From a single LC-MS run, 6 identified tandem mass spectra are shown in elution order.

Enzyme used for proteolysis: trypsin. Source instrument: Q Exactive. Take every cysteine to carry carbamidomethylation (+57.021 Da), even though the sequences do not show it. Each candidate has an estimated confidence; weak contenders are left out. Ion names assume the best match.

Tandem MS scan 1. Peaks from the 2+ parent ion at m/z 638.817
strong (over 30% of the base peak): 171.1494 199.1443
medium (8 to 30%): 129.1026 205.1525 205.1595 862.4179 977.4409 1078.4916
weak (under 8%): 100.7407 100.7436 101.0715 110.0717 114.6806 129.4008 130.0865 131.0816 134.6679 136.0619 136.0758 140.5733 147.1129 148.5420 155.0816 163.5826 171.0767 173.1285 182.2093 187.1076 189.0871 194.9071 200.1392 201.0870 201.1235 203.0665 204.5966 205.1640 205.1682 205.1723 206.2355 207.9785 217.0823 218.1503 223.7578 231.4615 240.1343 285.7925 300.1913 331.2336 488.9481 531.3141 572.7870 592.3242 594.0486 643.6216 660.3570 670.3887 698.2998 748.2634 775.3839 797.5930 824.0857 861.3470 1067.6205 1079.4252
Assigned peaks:
147.11 y1 +K
218.15 y2 +A
331.23 y3 +L
531.31 y5 +AE
660.36 y6 +E
775.38 y7 +D
862.42 y8 +S
977.44 y9 +D
1078.49 y10 +T
199.14 b2 +VV
300.19 b3 +T
129.10 y1-H2O
130.09 y1-NH3
200.14 y2-H2O
201.12 y2-NH3
171.15 a2
189.09 internal-TD-CO
201.09 internal-EA
203.07 internal-DS
217.08 internal-TD
Peptide: VVTDSDEAELAK
Certainty: 0.99
Modified residues: none; Chemical formula: C53H89N13O23; Matched intensity: 73%

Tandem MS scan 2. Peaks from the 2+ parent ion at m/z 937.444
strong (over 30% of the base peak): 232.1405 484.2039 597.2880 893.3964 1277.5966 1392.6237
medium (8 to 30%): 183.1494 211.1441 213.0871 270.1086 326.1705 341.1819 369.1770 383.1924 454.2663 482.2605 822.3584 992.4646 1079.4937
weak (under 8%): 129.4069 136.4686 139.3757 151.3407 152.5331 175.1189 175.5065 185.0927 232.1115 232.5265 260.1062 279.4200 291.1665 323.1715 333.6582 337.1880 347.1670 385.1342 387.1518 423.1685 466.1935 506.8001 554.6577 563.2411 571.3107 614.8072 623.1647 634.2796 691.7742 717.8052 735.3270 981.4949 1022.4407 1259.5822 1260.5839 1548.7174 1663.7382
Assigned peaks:
175.12 y1 +R
232.14 y2 +G
347.17 y3 +D
563.24 y5 +SE
634.28 y6 +A
735.33 y7 +T
822.36 y8 +S
893.40 y9 +A
992.46 y10 +V
1079.49 y11 +S
1277.60 y13 +PT
1392.62 y14 +D
1548.72 y16 +GV
1663.74 y17 +D
211.14 b2 +IP
326.17 b3 +D
383.19 b4 +G
482.26 b5 +V
597.29 b6 +D
981.49 b10
1259.58 y13-H2O
183.15 a2
454.27 a5
185.09 internal-PD-CO
213.09 internal-PD
270.11 internal-PDG
369.18 internal-PDGV
387.15 internal-DGVD
484.20 internal-PDGVD
1260.58 y13-H2O isotope
Peptide: IPDGVDPTSVASTASEDGR
Certainty: 0.99
Modified residues: none; Chemical formula: C76H124N22O33; Matched intensity: 85%

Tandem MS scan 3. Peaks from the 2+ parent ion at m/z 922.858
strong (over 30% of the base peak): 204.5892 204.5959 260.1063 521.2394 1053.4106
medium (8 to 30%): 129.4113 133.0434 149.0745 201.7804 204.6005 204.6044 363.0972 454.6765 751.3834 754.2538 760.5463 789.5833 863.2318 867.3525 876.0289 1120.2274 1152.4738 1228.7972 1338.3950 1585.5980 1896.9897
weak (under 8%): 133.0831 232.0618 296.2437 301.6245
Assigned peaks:
521.24 y4
867.35 y6 +CW
1053.41 y8 +GE
1152.47 y9 +V
1585.60 y13
260.11 b2 +MQ
363.10 internal-CDS
133.04 imm(C(cam))
Peptide: MQCDSAVGECWCVDK
Certainty: 0.90
Modified residues: only the fixed ones; Chemical formula: C73H113N21O27S4; Matched intensity: 37%

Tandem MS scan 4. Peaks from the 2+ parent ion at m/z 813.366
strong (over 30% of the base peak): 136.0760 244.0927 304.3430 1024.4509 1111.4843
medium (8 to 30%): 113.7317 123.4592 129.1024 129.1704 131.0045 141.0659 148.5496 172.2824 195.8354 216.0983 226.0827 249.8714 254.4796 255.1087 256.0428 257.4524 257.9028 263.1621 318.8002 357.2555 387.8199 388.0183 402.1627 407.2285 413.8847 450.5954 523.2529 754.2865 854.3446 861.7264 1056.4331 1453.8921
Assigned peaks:
523.25 y4
854.34 y7 +CGN
1024.45 y9 +GL
1111.48 y10 +S
402.16 b4
129.10 y1-H2O
141.07 b2-H2O
255.11 b3-H2O
Peptide: GTNELSGLCGNFNDK
Certainty: 0.90
Modified residues: only the fixed ones; Chemical formula: C66H104N20O26S; Matched intensity: 31%

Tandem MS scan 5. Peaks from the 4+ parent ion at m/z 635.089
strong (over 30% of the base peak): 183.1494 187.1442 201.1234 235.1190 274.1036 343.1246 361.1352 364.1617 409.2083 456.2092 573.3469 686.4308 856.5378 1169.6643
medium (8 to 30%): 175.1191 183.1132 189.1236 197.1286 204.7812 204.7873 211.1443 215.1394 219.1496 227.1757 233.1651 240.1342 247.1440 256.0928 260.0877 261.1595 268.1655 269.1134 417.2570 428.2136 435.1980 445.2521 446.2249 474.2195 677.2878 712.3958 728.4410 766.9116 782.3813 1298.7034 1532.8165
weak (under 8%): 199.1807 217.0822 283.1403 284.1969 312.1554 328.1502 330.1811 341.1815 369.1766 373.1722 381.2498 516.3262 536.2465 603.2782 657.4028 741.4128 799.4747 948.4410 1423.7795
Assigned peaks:
417.26 y3 +NRK
516.33 y4 +V
573.35 y5 +G
686.43 y6 +I
856.54 y8 +GI
1169.66 y11 +PTD
1298.70 y12 +E
1532.82 y14 +PH
766.91 y14 2+
201.12 b2 +IS
373.17 b4 +GD
474.22 b5 +T
183.11 b2-H2O
240.13 b3-H2O
456.21 b5-H2O
446.22 a5
256.09 internal-GDT-H2O
260.09 internal-SGD
274.10 internal-GDT
284.20 internal-GII
328.15 internal-EPT
361.14 internal-SGDT
364.16 internal-PHE
435.20 internal-APHE
677.29 internal-PHEPTD
Peptide: ISGDTIFVTAPHEPTDGIIGVNRK
Certainty: 0.90
Modified residues: none; Chemical formula: C112H181N31O36; Matched intensity: 49%

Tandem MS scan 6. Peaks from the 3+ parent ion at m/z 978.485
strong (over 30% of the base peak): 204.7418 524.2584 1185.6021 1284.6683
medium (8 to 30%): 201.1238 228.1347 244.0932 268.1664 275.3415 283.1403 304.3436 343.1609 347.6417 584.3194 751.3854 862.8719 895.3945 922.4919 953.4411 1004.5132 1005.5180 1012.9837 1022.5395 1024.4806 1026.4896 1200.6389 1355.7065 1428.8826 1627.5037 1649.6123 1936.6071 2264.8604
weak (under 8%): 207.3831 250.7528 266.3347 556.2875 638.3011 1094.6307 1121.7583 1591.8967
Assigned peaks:
524.26 y4
638.30 y5 +N
751.39 y6 +L
1022.54 y9 +TGL
1185.60 y10 +Y
1284.67 y11 +V
1355.71 y12 +A
556.29 b5
1005.52 y9-NH3
283.14 internal-PAN
Peptide: WGVNVQAYSGSPANFAVYTGLLNPHDR
Certainty: 0.90
Modified residues: none; Chemical formula: C133H193N37O39; Matched intensity: 37%